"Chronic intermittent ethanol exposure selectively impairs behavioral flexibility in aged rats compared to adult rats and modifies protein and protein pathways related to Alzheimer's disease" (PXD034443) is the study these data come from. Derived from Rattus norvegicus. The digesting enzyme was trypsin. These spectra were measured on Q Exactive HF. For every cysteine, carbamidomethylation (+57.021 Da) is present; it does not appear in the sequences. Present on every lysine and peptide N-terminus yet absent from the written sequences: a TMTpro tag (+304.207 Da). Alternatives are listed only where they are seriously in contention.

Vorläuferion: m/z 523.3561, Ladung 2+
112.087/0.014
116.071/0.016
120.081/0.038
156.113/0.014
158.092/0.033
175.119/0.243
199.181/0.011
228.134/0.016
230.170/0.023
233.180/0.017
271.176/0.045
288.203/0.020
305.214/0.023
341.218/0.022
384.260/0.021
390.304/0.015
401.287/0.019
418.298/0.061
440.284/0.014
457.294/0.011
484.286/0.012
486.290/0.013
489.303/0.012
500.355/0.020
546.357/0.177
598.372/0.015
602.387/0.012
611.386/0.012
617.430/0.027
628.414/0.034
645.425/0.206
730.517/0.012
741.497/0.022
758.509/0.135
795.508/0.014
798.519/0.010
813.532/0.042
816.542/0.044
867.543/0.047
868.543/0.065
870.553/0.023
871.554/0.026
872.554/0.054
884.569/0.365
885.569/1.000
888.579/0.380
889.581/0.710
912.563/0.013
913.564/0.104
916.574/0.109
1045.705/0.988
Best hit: LGAVLLR
P(correct): 98%
Formula: C42[13C]7H89N11[15N]2O11
Calculated mass: 1044.6980 Da
Protein: Polycystin-1 (Pkd1, F1MAD3)
Position in protein: 4090-4096
Protein's organism: Rattus norvegicus
Observed mass: 1044.698 Da
Order not shown by the fragments: G2-A3
Fragment annotation:
175.119,y(1)
288.203,y(2)
401.287,y(3)
500.355,y(4)
628.414,y(6)
418.298,b(1)
546.357,b(3)
645.425,b(4)
758.509,b(5)
158.092,y(1)-NH3
271.176,y(2)-NH3
384.260,y(3)-NH3
611.386,y(6)-NH3
390.304,a(1)
617.430,a(4)
730.517,a(5)
1045.705,parent
112.087,Imm-R-NH3
305.214,cleaved tag